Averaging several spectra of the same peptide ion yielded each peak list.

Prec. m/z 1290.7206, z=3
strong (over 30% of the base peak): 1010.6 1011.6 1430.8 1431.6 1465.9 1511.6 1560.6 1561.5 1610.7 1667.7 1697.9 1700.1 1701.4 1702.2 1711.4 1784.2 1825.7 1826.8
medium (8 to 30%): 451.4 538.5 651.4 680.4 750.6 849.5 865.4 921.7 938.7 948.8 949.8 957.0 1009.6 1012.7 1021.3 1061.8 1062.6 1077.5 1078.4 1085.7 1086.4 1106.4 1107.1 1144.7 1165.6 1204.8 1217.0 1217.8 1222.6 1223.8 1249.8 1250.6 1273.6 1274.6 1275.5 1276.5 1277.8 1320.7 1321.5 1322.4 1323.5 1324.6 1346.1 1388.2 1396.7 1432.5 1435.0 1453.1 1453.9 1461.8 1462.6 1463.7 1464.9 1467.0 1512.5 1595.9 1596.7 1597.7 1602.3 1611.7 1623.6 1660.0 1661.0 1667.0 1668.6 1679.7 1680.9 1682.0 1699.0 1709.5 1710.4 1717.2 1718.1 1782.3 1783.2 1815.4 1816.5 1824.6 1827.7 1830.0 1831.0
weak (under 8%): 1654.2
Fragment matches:
b6	1010.6
y25^2+	1430.8
b28^2+	1610.7
b26^2+	1511.6
b6 iso1	1011.6
b27^2+	1560.6
b17^2+	1077.5
y1	451.4
y5	849.5
b16^2+	1021.3
b18^2+	1106.4
b3	680.4
b29^2+	1667.0
y9	1249.8
y14	1717.2
y13	1660.0
b30^2+ or y30^2+	1710.4
y6	948.8
y4	750.6
y14 iso1	1718.1
y13 iso1	1661.0
y2	538.5
b25^2+	1461.8
y6 iso1	949.8
y7	1061.8
y10 or a10	1320.7
y28^2+	1595.9
b14^2+	921.7
y15	1830.0
b15^2+	957.0
y8-H2O	1144.7
y3	651.4
y15 iso1	1831.0
y9 iso1	1250.6
Plausible peptides: {"[+304.2054]-FIDNTDPAGIDHQIAQLGPELASTLVVVISK[+304.2054]": "99%"}
PTMs: an iTRAQ 8-plex tag on the N-terminus and an iTRAQ 8-plex tag on K31 | Calculated mass: 3869.1400 Da | Backbone bonds with an ion: 15 of 30 | Organism: Arabidopsis thaliana | Residues the ladder does not order: F1-D3, N4-D6, P7-I14, P19-A22, S23-T24

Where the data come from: Biological source: Arabidopsis thaliana. Ions fragmented via CID. Expect fragment mass errors of up to 0.5 m/z.